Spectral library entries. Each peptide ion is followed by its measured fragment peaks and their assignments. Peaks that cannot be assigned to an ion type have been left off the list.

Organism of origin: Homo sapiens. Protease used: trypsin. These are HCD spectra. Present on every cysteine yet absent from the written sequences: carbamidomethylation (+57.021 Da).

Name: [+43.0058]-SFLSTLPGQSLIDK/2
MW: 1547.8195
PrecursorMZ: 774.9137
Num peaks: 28
120.081 73 Imm-F
129.102 18 y1-H2O
130.086 9 y1-NH3
147.113 18 y1
173.128 10 internal LS-CO
199.180 4 internal LI-CO
201.123 17 internal LS
215.138 9 internal TL
227.176 4 internal LI
229.118 8 internal ID
260.102 46 b2-H2O
262.138 5 y2
278.113 34 b2
283.139 16 internal PGQ
348.189 4 internal FLS
363.201 14 a3
391.198 47 b3
429.242 4 y8 2+
460.218 10 b4-H2O
478.227 4 b4
483.256 13 internal PGQSL
561.266 9 b5-H2O
575.340 8 y5
760.418 5 y7
857.470 100 y8
970.559 16 y9
1071.597 10 y10
1158.638 26 y11
Reliability: 99%

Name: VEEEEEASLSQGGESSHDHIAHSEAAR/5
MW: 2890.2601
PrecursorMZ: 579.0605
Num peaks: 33
201.123 34 a2
216.098 23 internal SQ
229.117 34 b2
231.097 13 internal EE-CO
241.081 46 internal EE-H2O
259.092 44 internal EE
317.192 13 y3
335.666 13 y6 2+
370.123 26 internal EEE-H2O
388.134 18 internal EEE
496.258 19 y9 2+
533.269 32 y5
535.246 13 y15 3+
554.252 75 y16 3+
554.586 84 y16 3+ M+1
596.942 13 y17 3+
616.244 17 b5
625.947 58 y18 3+
663.642 12 y19 3+
665.817 18 y12 2+
670.335 54 y6
709.329 29 y13 2+
741.363 45 y7
745.283 28 b6
802.359 19 y15 2+
816.326 12 b7
821.871 11 y16-H2O 2+
830.871 100 y16 2+
885.341 39 b8-H2O
903.361 17 b8
938.417 15 y18 2+
938.918 26 y18 2+ M+1
991.493 16 y9
Reliability: 99%

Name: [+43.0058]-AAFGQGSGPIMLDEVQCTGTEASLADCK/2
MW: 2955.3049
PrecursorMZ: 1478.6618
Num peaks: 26
307.144 100 y2
333.156 12 b3
422.173 50 y3
493.207 83 y4
606.289 37 y5
693.324 78 y6
764.363 55 y7
893.403 44 y8
994.447 9 y9
1042.478 8 b11-H2O
1043.483 10 b11-H2O M+1
1051.474 76 y10
1060.484 26 b11
1134.497 9 y11-H2O
1152.525 59 y11
1173.575 12 b12
1312.554 65 y12
1423.580 26 y13-NH3
1440.625 56 y13
1539.683 25 y14
1540.676 27 y14 M+1
1668.711 24 y15
1669.712 29 y15 M+1
1765.720 11 y16-H2O
1783.760 53 y16
1896.850 53 y17
Reliability: 99%